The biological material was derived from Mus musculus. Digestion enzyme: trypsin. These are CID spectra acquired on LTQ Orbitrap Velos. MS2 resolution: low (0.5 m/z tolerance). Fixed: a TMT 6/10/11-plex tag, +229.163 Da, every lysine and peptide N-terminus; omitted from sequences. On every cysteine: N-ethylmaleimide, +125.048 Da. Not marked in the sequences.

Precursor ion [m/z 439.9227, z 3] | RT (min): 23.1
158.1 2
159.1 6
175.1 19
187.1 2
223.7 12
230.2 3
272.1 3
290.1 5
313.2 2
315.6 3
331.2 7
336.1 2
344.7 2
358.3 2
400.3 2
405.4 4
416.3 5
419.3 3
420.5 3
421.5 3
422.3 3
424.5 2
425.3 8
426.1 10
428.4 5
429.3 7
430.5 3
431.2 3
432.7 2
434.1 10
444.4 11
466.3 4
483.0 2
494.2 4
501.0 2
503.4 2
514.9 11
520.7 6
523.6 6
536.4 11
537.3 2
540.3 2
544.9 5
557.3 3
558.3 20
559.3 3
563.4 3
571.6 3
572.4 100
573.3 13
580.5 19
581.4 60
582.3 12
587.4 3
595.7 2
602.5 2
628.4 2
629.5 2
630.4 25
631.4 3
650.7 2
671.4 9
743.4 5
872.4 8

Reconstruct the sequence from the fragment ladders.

The precursor, m/z 439.9227 with charge state 3+, has neutral mass 1316.746 Da.

The b-ion series, read from the N-terminus, with a start of 1.007 (one proton):
b1 331.2: +330.2 = T with the terminal +229.16
b2 444.4: +113.2 = L/I
b3 630.4: +186.0 = W
b4 743.4: +113.0 = L/I
b5 872.4: +129.0 = E
From the last b ion to the whole peptide (MH+, less water): 427.3 = an unresolved gap

What the steps support is TLWLE<gap 427.3>; they leave the rest open. Read L as L or I.

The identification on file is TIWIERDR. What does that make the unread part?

RDR weighs 427.229, for the gap of 427.3.
The whole peptide comes to 1316.740 Da, against 1316.746 measured.

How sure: confident, 99%
Peak annotations:
imm(W) 159.1
y(1)+ 175.1
y(3)++ 223.7
y(2)-H2O+ 272.1
y(2)+ 290.1
b(1)+ 331.2
y(5)++ 344.7
a(2)+ 416.3
parent-H2O+++ 434.1
b(2)+ 444.4
y(7)++ 494.2
b(6)++ 514.9
y(4)-H2O+ 557.3
y(4)-NH3+ 558.3
y(4)-NH3+ isotope 559.3
b(7)++ 572.4
b(3)+ 630.4
b(3)+ isotope 631.4
y(5)-NH3+ 671.4
b(4)+ 743.4
b(5)+ 872.4